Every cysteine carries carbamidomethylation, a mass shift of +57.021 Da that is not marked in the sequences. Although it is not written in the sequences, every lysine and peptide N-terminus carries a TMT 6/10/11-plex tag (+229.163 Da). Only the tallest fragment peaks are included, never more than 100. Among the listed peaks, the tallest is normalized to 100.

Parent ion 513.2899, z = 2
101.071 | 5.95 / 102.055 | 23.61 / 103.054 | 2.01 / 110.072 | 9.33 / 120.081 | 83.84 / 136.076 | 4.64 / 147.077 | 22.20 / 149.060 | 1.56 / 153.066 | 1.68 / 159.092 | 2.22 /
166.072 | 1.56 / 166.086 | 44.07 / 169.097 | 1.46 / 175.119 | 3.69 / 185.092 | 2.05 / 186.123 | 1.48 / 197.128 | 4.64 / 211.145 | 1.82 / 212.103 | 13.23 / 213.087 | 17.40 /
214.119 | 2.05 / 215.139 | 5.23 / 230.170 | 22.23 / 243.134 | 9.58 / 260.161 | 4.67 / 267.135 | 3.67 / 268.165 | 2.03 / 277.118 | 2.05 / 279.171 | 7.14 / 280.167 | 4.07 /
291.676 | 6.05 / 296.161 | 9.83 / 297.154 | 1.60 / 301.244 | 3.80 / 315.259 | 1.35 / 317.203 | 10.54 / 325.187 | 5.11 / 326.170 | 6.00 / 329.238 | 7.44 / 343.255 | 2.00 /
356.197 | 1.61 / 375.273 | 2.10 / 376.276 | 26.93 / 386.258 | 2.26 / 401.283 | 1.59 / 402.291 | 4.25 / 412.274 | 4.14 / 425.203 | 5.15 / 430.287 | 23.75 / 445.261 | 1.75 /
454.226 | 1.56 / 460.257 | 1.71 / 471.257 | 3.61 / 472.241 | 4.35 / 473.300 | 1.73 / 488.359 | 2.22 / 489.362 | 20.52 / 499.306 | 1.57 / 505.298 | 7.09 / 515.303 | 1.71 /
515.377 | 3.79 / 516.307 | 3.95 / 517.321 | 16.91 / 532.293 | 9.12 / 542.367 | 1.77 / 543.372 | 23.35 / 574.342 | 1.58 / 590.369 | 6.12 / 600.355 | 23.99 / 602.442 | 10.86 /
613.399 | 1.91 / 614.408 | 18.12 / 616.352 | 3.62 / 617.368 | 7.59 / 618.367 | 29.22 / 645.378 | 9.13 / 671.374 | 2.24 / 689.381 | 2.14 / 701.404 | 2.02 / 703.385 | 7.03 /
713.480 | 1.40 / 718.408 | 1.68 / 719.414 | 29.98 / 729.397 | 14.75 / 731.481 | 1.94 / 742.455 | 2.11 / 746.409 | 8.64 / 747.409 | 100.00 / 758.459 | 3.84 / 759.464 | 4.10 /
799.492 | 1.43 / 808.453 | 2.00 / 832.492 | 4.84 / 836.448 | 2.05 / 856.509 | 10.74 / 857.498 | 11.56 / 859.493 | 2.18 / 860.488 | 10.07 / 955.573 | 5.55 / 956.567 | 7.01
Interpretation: SLSTELF
Confidence: 70%
Close rivals: SLSTEIF (confidence 25%)
Precursor neutral mass: 1024.565 Da
Interpreted peaks (top candidate): 102.06 imm. E | 120.08 imm. F | 166.09 y1 | 215.14 EL-CO internal | 230.17 tag ion | 243.13 EL internal | 279.17 y2 | 317.20 b1 | 402.29 a2 | 412.27 b2-H2O | 430.29 b2 | 499.31 b3-H2O | 517.32 b3 | 590.37 a4 | 600.36 b4-H2O | 618.37 b4 | 719.41 a5 | 729.40 b5-H2O | 747.41 b5 | 860.49 b6

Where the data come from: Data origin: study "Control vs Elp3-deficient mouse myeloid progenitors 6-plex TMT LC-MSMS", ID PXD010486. The sample derives from Mus musculus. The sample: material: bone marrow myeloid progenitor cells (Lineage- Sca1- Kit+); genotypes mixed: control (Elp3 floxed) and Elp3-deficient (Elp3 floxed vav-iCre), 3 each. Protease used: trypsin. Spectrometer: Q Exactive.